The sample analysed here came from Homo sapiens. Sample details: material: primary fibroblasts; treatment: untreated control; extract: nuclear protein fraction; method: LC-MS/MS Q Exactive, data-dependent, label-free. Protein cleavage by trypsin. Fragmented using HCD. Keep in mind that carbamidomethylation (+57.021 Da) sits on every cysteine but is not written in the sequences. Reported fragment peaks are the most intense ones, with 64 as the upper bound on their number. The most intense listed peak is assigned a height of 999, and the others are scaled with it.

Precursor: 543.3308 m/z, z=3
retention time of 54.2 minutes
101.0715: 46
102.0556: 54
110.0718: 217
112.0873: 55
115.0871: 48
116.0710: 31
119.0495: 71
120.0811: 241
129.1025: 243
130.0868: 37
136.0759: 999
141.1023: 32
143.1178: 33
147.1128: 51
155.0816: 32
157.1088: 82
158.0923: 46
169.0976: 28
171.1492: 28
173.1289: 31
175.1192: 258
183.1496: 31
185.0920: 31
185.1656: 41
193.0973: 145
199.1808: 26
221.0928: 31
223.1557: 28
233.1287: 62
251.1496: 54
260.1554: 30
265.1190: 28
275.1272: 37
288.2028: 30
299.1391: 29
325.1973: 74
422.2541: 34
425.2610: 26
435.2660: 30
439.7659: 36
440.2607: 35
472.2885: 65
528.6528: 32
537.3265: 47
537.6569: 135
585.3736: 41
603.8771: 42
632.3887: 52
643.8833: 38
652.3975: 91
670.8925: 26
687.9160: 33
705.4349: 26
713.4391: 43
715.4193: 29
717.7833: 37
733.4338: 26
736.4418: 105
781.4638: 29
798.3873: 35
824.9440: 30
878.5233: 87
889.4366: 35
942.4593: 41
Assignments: 175.1192 -> y1 +R, 288.2028 -> y2 +I, 472.2885 -> y4 +PS, 585.3736 -> y5 +L, 603.8771 -> y11++, 652.3975 -> y12++ +P, 435.2660 -> y12+++, 687.9160 -> y13++ +A, 736.4418 -> y14++ +P, 325.1973 -> b3 +RPA, 422.2541 -> b4 +P, 260.1554 -> b5++ +P, 632.3887 -> b6 +L, 733.4338 -> b7 +T, 670.8925 -> b13++, 157.1088 -> y1-H2O, 158.0923 -> y1-NH3, 781.4638 -> y7-NH3, 878.5233 -> y8-NH3, 439.7659 -> y8-NH3++, 643.8833 -> y12-NH3++, 251.1496 -> b5-H2O++, 715.4193 -> b7-H2O, 537.3265 -> parent-H2O+++, 537.6569 -> parent-NH3+++, 112.0873 -> Imm-R-NH3
Proposed peptide: RPAPPLTPGRLPSIR (prob. 0.99)
Mods: none | Chemical formula: C73H126N24O18 | Share of listed intensity explained: 34% | Bonds covered: 11 of 14 | Taxon: Homo sapiens | Neutral mass: 1626.971 Da